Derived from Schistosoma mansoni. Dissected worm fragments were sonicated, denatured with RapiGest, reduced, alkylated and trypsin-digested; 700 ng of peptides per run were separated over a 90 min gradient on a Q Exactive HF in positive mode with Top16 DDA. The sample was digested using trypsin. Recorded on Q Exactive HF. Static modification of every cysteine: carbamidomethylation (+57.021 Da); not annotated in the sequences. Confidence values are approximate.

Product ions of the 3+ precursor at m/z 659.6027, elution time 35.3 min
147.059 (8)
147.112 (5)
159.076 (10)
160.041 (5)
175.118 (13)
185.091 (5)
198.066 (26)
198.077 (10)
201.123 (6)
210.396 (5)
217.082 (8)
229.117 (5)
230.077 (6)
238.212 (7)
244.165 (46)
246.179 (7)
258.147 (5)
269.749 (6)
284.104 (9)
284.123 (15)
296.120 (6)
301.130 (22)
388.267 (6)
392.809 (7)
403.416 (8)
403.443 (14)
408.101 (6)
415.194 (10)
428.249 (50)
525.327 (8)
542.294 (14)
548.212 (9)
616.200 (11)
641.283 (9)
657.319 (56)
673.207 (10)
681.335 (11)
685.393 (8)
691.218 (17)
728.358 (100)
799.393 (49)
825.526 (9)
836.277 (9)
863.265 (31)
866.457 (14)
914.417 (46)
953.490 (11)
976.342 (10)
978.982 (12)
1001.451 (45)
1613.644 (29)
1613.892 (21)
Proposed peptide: GDPGECSCLSDAADNPSPK
Chance of being right: 99%
Chemical formula: C77H121N23O34S2; Calculated mass: 1975.7888 Da; Error: -1.3 ppm; Matched intensity: 59%; Cleavages seen: 11 of 18; Order not shown by the fragments: G1-C6, S7-C8, P16-S17
Peak annotations: y1 (147.11), internal PS (185.09), internal LS (201.12), internal DN (230.08), y2 (244.17), internal PGE (284.12), internal CSC (408.10), y4 (428.25), y5 (542.29), b6 (616.20), y6 (657.32), internal PGECSC (691.22), y7 (728.36), y8 (799.39), b8 (863.27), y9 (914.42), b9 (976.34), y10 (1001.45)